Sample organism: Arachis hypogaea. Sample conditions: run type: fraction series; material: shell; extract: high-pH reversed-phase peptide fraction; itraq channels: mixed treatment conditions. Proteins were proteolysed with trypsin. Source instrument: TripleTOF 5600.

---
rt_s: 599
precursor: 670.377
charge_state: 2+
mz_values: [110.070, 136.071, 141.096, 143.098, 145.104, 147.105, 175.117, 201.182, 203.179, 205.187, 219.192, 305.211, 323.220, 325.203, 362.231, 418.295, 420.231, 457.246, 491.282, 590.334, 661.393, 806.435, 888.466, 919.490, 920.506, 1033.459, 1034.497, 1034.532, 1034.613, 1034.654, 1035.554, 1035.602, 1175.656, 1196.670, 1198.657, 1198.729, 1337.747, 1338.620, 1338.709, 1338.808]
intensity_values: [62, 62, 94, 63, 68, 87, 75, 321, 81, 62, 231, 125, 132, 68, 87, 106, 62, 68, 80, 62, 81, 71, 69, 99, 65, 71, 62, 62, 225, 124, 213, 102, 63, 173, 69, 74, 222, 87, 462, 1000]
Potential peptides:
- (itraq8)-GEIVYPTTR - strong
Modified residues: an iTRAQ 8-plex tag on the N-terminus | Formula: C53[13C]7H98N15[15N]O18 | Theoretical neutral mass: 1338.7450 Da | Share of listed intensity explained: 8% | Bond coverage: 3 of 8 | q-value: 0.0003 | Precursor neutral mass: 1338.739 Da | Order not fixed by the main ion series: I3-T8
Peak assignments: [(305.211, "cleaved tag"), (362.231, "b1"), (491.282, "b2"), (175.117, "y1"), (457.246, "y4-NH3")]